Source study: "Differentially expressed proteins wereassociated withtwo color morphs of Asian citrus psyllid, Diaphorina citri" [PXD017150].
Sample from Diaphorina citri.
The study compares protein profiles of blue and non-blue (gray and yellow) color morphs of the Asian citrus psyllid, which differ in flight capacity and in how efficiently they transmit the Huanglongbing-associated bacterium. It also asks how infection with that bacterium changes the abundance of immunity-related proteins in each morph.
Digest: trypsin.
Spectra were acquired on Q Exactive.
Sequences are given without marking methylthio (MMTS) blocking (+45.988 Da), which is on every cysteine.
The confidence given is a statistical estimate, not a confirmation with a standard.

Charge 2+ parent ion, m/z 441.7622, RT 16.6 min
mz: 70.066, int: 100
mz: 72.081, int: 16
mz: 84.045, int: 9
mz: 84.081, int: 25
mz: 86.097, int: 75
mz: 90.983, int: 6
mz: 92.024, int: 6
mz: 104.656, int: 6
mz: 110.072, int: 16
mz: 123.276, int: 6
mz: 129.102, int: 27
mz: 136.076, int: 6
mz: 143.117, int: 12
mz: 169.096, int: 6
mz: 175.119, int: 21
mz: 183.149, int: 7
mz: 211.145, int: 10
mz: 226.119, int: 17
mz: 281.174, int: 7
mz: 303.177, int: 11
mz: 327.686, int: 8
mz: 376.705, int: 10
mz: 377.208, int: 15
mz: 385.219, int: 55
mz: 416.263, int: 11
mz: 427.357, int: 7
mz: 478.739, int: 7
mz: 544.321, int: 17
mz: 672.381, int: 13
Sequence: LPQQLQR
Estimated confidence: confident, 99%
Theoretical neutral mass: 881.5083 Da
Error: +1.8 ppm
Explained intensity: 67%
Bonds covered: 6 of 6
Neutral mass: 881.510 Da
Marked peaks: 70.066: immonium P | 84.045: immonium Q-NH3 | 86.097: immonium L/I | 175.119: y1 | 183.149: a2 | 211.145: b2 | 226.119: int PQ | 303.177: y2 | 376.705: y6-NH3++ | 385.219: y6++ | 416.263: y3 | 544.321: y4 | 672.381: y5